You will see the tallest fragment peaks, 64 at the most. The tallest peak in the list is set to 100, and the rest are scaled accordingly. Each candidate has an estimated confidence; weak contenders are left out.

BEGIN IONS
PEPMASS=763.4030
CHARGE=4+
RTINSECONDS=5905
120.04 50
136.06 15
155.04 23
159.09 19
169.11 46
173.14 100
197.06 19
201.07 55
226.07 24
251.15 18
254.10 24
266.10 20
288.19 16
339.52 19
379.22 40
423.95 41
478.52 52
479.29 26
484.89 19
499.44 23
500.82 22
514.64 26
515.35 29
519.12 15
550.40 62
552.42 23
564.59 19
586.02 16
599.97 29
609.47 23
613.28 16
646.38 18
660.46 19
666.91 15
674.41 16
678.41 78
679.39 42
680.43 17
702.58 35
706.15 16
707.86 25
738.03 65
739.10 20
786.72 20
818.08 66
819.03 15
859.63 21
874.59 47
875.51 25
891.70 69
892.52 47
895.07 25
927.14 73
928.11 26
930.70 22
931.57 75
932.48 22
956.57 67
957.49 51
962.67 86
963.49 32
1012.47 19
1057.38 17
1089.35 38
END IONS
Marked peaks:
y4: 499.44
y5: 613.28
y7: 859.63
y8: 956.57
y9^2: 552.42
y10^2: 609.47
y11^2: 702.58
y12^2: 738.03
y13^2: 818.08
y14^2: 891.70
y15^2: 927.14
y16^2: 962.67
y17^2: 1012.47
y19^2: 1089.35
b2: 201.07
b5: 550.40
b6: 678.41
b8: 874.59
b9: 931.57
b11^2: 564.59
b12^2: 599.97
b6-18: 660.46
a2: 173.14
F immonium: 120.04
W immonium: 159.09
b6 isotope: 679.39
b8 isotope: 875.51
b9 isotope: 932.48
y8 isotope: 957.49
Best match: SLVLHQPVGPVAAFC(+57.02)AWNFPVM(+15.99)NPVRK
Estimated probability: 0.99
Next best: none found
Modifications: carbamidomethylation on C15 and oxidation on M22
Formula: C141H216N38O34S2
Calculated mass: 3049.5783 Da
Cleavages seen: 18 of 26
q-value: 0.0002
Residues whose order the peaks leave open: S1-L2, V3-H5, P7-V8, V21-M22, P24-K27

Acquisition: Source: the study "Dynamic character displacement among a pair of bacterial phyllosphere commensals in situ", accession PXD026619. Species in the dataset: Rhizobium sp. Leaf68 and Sphingomonas sp. Leaf257. The digest was prepared with trypsin. Mass spectrometer: Orbitrap Fusion. Fragmentation method: HCD. Low-resolution MS/MS; allow 0.5 m/z on fragment masses.